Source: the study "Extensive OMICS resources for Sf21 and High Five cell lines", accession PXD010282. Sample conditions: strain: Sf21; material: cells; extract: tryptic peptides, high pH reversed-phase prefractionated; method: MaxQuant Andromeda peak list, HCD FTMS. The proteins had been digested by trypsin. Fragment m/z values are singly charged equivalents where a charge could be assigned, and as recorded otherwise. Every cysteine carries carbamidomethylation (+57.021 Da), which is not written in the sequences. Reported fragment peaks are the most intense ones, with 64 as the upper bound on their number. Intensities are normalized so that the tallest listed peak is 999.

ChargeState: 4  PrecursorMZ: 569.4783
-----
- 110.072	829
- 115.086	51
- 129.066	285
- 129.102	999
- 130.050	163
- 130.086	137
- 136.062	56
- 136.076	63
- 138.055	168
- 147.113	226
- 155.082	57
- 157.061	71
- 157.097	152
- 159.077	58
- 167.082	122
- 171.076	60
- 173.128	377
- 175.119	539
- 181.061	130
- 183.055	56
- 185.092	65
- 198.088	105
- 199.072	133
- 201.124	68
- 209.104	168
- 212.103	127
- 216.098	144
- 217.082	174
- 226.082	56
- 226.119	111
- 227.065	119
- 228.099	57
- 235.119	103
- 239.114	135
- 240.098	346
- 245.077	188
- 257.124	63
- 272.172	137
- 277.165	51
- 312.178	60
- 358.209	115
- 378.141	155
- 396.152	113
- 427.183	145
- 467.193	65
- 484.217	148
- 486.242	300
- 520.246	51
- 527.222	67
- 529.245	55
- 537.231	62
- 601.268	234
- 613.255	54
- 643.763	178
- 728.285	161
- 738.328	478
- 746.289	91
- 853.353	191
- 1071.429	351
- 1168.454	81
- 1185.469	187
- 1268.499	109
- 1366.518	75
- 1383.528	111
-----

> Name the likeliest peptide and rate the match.
QQSSAEDENTNSMDHDSSHR
Probability correct: 0.99
Lower-ranked matches: none

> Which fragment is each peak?
175.119	y1+
312.178	y2+
486.242	y4+
601.268	y5+
738.328	y6+
853.353	y7+
427.183	y7++
1071.429	y9+
1185.469	y10+
643.763	y11++
257.124	b2+
746.289	b7+
1168.454	y10-NH3+
1268.499	y11-H2O+
1383.528	y12-NH3+
239.114	b2-H2O+
240.098	b2-NH3+
484.217	b5-H2O+
613.255	b6-H2O+
728.285	b7-H2O+
159.077	internal SA
198.088	internal QS-H2O
216.098	internal QS
217.082	internal ED-CO
227.065	internal ED-H2O
245.077	internal ED
110.072	imm H

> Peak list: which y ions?
y1, y2, y4, y5, y6, y7, y9, y10 and y11.